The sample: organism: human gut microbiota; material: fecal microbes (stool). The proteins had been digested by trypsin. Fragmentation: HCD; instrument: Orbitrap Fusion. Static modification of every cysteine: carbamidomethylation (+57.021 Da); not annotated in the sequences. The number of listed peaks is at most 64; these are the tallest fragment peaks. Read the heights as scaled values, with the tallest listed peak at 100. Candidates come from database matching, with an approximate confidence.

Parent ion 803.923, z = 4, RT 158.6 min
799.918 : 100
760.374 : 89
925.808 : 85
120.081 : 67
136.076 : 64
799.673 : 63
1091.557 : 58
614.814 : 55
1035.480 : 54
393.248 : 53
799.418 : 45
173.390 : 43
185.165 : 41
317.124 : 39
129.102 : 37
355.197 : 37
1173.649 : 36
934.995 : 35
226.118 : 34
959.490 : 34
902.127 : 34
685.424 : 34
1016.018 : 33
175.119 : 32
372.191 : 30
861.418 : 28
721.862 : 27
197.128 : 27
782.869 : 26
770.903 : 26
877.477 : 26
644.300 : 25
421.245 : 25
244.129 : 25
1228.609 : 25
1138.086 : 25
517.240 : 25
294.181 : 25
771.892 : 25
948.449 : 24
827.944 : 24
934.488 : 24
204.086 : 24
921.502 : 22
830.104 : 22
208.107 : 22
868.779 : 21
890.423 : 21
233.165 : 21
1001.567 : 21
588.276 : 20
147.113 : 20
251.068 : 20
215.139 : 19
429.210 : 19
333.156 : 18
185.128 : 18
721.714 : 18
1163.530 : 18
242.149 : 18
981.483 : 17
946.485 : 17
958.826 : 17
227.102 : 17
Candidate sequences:
* QPLVATDTIDKYDVLVNVHGGGFTGQAGAIR [0.90]
Modified residues: none
Calculated mass: 3211.6626 Da
Explained intensity: 55%
Measured neutral mass: 3211.663 Da
Matched peaks: {"175.12": "y1", "1091.56": "y12", "1228.61": "y13", "614.81": "y13++", "770.90": "y16++", "934.49": "y19++", "1016.02": "y20++", "830.10": "y24+++", "902.13": "y26+++", "925.81": "y27+++", "958.83": "y28+++", "226.12": "b2", "959.49": "y10-H2O", "208.11": "b2-H2O", "421.25": "b4-NH3", "921.50": "b9-H2O", "721.86": "b13-H2O++", "771.89": "b14-NH3++", "827.94": "b15-H2O++", "877.48": "b16-H2O++", "935.00": "b17-NH3++", "1138.09": "b22-H2O++", "799.42": "precursor-H2O++++", "799.67": "precursor-NH3++++", "185.13": "internal-AI", "197.13": "internal-TI-H2O", "215.14": "internal-TI", "242.15": "internal-GAI", "244.13": "internal-DK", "120.08": "immonium F", "136.08": "immonium Y", "799.92": "precursor-NH3++++ iso1"}